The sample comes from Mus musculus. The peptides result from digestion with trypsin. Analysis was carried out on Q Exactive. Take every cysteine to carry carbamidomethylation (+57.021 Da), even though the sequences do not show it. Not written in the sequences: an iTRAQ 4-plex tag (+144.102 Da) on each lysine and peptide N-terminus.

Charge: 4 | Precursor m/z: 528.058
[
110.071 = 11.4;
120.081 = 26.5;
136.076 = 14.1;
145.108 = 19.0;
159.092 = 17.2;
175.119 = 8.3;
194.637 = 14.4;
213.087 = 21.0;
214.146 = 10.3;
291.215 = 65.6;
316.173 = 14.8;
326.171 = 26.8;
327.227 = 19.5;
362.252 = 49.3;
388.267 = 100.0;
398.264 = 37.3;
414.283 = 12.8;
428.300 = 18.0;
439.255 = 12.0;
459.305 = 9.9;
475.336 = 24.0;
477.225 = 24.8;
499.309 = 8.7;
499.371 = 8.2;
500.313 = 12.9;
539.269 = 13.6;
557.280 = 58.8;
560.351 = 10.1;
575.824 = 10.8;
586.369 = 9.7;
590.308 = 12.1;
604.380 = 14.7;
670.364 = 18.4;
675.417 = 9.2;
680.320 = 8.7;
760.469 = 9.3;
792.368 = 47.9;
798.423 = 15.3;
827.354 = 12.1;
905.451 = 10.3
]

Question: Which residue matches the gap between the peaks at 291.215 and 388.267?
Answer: Spacing 97.052 -> proline (P), residue mass 97.053.

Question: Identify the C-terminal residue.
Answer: Lysine [K].

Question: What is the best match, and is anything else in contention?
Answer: GNPSGIQPDLLISLTAPK, 0.99

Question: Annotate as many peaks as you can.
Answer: 291.22 y1 | 388.27 y2 | 194.64 y2^2 | 459.31 y3 | 560.35 y4 | 760.47 y6 | 316.17 b2 | 557.28 b5 | 670.36 b6 | 798.42 b7 | 539.27 b5-18 | 326.17 internal PDL | 439.26 internal PDLL | 145.11 whole tag

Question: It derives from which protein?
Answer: NAD(P)H-hydrate epimerase (Naxe, Q8K4Z3), residues 222 to 239.

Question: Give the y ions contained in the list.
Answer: y1, y2, y3, y4 and y6.

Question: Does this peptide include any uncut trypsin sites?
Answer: No missed cleavages.

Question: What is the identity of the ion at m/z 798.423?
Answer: That's b7 at m/z 798.423, in other words the first 7 residues (GNPSGIQ), charge 1+.